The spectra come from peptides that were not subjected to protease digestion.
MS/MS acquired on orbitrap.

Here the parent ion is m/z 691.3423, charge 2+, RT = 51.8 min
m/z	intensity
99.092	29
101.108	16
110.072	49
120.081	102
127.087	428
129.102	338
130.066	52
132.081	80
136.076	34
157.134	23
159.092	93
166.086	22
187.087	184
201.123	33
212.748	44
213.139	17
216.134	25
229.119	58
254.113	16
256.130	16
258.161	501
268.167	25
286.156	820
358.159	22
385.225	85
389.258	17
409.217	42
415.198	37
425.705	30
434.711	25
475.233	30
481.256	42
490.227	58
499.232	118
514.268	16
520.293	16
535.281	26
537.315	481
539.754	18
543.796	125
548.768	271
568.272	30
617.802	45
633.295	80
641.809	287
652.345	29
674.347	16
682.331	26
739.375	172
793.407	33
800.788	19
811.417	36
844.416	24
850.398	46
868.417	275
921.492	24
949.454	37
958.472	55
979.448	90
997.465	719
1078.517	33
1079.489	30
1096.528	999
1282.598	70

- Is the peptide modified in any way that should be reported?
  No, there is none to report.

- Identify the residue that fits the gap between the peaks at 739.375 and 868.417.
  Subtraction gives 129.042, which matches the residue mass of glutamate (E) (129.043).

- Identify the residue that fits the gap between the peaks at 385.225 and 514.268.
  The residue matching the gap of 129.043 is glutamate (E), residue mass 129.043.

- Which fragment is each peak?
  1096.528 = y9; 286.156 = b2; 997.465 = y8; 258.161 = a2; 537.315 = y4; 641.809 = y10(2+); 868.417 = y7; 548.768 = y9(2+); 739.375 = y6; 499.232 = y8(2+); 120.081 = Imm-F; 159.092 = Imm-W; 979.448 = y8-18; 385.225 = b3; 633.295 = y10-17(2+); 1282.598 = y10; 490.227 = y8-18(2+); 229.119 = int VE; 850.398 = y7-18; 409.217 = y3; 415.198 = int WVE; 201.123 = int VE-28; 1078.517 = y9-18; 425.705 = y7-18(2+); 652.345 = y5; 682.331 = precursor-18(2+); 434.711 = y7(2+); 358.159 = int VEE; 166.086 = y1; 514.268 = b4; 520.293 = y4-17; 101.108 = Imm-K

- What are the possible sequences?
  VWVEESDKRSF
Confidence: secure
Close rivals: none found

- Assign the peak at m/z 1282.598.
  It is y10 at m/z 1282.598: the last 10 residues (WVEESDKRSF), charge 1+.

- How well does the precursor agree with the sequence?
  m/z calculated: 691.3410. Resulting error: +1.9 ppm.